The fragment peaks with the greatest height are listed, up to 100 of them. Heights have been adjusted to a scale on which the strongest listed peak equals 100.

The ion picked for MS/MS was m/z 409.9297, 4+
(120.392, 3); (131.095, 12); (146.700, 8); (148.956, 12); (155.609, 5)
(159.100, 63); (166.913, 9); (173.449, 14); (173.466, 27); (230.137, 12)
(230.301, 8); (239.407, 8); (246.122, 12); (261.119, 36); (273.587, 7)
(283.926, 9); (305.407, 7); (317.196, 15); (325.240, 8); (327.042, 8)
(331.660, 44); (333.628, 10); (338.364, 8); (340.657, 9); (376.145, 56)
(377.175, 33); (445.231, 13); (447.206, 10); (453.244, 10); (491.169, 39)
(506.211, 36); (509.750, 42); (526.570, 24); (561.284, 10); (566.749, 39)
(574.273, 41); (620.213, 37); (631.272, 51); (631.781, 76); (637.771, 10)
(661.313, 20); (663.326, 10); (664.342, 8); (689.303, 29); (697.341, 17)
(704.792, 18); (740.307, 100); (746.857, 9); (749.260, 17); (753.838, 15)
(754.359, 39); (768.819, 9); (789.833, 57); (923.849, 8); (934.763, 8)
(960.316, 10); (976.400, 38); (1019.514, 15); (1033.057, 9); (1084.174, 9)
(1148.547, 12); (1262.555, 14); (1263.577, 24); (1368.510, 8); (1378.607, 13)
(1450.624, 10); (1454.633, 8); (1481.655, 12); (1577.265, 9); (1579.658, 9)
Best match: DQDDEEARREM[+15.9949]AR, confident, 99%
Calculated monoisotopic mass: 1635.6907 Da | Precursor mass error: -0.6 ppm | Matched intensity: 62% | Source protein: Sodium/calcium exchanger 1 (Slc8a1, P70414) | Protein positions: 313-325 | Species: Mus musculus
Fragment matches: {"z1": 159.100, "z2": 230.137, "c2": 261.119, "z5++": 331.660, "c3": 376.145, "z3": 377.175, "z7++": 445.231, "c4": 491.169, "z4": 506.211, "z8++": 509.750, "c9++": 566.749, "z9++": 574.273, "c5": 620.213, "c10++": 631.272, "z10++": 631.781, "z5+H": 663.326, "z11++": 689.303, "c11++": 704.792, "c12++": 740.307, "c6": 749.260, "c8": 976.400, "z9+H": 1148.547, "z10": 1262.555, "z10+H": 1263.577, "z11+H": 1378.607}

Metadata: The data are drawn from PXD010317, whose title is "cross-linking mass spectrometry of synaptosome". Taxonomy: Mus musculus. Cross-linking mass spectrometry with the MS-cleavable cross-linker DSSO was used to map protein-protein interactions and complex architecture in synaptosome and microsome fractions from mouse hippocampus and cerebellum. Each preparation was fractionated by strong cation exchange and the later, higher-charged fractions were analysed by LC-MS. Experimental condition: run type: fraction series; strain: C57BL/6; material: hippocampus; extract: synaptosome fraction; treatment: DSSO cross-linking; fraction: SCX fraction 17. Protease used: trypsin. Instrument: LTQ Orbitrap Elite, ETD.